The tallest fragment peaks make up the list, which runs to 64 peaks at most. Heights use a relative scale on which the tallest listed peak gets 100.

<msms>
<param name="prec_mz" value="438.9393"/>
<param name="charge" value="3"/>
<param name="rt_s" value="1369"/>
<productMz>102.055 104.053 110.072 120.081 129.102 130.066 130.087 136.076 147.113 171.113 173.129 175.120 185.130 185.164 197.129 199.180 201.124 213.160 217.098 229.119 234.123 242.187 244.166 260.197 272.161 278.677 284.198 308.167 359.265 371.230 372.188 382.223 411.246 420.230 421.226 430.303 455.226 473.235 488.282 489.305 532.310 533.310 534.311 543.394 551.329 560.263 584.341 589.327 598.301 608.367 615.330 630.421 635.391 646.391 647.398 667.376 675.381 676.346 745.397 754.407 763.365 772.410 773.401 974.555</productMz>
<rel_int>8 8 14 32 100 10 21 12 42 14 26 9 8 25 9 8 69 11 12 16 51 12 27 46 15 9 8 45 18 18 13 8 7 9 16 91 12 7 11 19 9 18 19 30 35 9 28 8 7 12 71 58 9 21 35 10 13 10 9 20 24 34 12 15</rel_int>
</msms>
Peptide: VLKGDATSIAVLK
Posterior probability: 0.99
Modifications: none
Elemental formula: C59H107N15O18
Mass error: +3.2 ppm
Explained intensity: 42%
Backbone bonds with an ion: 10 of 12
From protein: Trk system potassium uptake protein TrkA (Celly_0645, F0RB78)
Protein positions: 47-59
Measured neutral mass: 1313.796 Da
Residues the ladder does not order: G4-A6
Ions assigned: {"129.102": "y1-H2O", "430.303": "y4", "630.421": "y6", "260.197": "y2", "147.113": "y1", "543.394": "y5", "584.341": "b6", "185.164": "a2", "130.087": "y1-NH3", "754.407": "b8-H2O", "359.265": "y3", "371.230": "int(SIAV)", "974.555": "y10", "272.161": "int(SIA)", "372.188": "int(KGDA)", "242.187": "y2-H2O", "608.367": "y12²⁺", "213.160": "b2", "667.376": "b7-H2O", "284.198": "int(IAV)"}

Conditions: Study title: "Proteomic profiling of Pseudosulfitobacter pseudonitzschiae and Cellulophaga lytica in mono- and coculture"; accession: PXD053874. The study covers Cellulophaga lytica and Pseudosulfitobacter pseudonitzschiae. enzyme=trypsin. The spectra come from Orbitrap Exploris 480, and fragmentation was by HCD.